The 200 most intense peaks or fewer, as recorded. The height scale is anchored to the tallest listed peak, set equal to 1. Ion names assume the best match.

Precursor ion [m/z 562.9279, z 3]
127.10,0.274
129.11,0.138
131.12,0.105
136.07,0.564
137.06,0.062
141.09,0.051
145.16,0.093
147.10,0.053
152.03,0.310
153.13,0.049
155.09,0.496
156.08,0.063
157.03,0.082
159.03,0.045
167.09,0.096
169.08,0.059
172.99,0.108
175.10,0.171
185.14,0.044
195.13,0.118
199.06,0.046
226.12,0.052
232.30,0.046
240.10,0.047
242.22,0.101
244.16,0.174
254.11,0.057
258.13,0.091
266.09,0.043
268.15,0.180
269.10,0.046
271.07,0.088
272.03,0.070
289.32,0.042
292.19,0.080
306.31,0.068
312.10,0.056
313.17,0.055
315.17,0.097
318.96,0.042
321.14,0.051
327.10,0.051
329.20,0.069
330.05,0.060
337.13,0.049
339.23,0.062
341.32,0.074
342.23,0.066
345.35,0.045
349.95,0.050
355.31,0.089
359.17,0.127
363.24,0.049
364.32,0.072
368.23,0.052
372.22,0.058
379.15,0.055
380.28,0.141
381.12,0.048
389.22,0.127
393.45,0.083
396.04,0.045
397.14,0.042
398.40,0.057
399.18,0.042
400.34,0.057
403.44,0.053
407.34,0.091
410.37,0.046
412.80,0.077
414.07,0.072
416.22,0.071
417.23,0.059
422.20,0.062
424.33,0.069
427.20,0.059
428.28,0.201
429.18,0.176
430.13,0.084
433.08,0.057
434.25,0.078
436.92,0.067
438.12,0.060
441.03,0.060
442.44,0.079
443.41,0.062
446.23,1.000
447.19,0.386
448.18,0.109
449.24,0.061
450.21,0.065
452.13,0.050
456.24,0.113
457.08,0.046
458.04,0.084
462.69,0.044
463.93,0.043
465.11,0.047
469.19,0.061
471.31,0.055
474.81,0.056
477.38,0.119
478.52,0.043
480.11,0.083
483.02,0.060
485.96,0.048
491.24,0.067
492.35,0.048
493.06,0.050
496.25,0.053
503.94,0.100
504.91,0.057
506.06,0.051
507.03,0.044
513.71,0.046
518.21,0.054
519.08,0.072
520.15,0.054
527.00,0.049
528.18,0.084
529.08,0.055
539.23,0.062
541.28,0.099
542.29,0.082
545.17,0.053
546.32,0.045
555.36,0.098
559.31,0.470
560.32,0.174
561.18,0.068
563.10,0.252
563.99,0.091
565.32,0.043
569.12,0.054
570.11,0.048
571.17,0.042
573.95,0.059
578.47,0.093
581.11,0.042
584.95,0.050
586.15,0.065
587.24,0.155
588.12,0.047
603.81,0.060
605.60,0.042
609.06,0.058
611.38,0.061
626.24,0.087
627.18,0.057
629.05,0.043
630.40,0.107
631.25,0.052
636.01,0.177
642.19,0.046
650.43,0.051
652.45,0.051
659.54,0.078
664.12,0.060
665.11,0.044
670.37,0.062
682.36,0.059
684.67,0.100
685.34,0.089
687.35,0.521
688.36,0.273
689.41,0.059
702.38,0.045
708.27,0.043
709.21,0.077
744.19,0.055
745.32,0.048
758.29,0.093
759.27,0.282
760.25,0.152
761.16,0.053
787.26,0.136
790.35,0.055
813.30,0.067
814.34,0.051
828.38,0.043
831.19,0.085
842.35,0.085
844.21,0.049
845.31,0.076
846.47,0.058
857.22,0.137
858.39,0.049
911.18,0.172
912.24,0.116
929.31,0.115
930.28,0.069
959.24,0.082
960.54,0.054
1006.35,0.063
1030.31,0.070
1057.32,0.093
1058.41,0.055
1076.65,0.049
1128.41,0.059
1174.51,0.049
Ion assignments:
175.10 → y1
389.22 → y3
195.13 → y3++
446.23 → y4
559.31 → y5
630.40 → y6
687.35 → y7
758.29 → y8
960.54 → y10
258.13 → b2
626.24 → b5
842.35 → b7
929.31 → b8
1057.32 → b10
1128.41 → b11
157.03 → y1-H2O
428.28 → y4-H2O
541.28 → y5-H2O
327.10 → b3-H3PO4
528.18 → b5-H3PO4
315.17 → b6-H3PO4++
456.24 → b8-H2O++
447.19 → y4 isotope
560.32 → y5 isotope
631.25 → y6 isotope
688.36 → y7 isotope
930.28 → b8 isotope
1058.41 → b10 isotope
Hits:
1) KES(+79.97)SNTDSAGALGTLR (50%)
2) KESS(+79.97)NTDSAGALGTLR (45%)
3) KESSNT(+79.97)DSAGALGTLR (5%)
Too few site-determining ions to place the modification firmly.
Species: Mus musculus

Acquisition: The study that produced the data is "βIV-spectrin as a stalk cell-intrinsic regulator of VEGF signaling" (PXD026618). Species: Mus musculus. The sample: material: endothelial cells; extract: phosphopeptide enrichment, TiO2. The instrument was Orbitrap Fusion Lumos. MS2 resolution: low (0.5 m/z tolerance).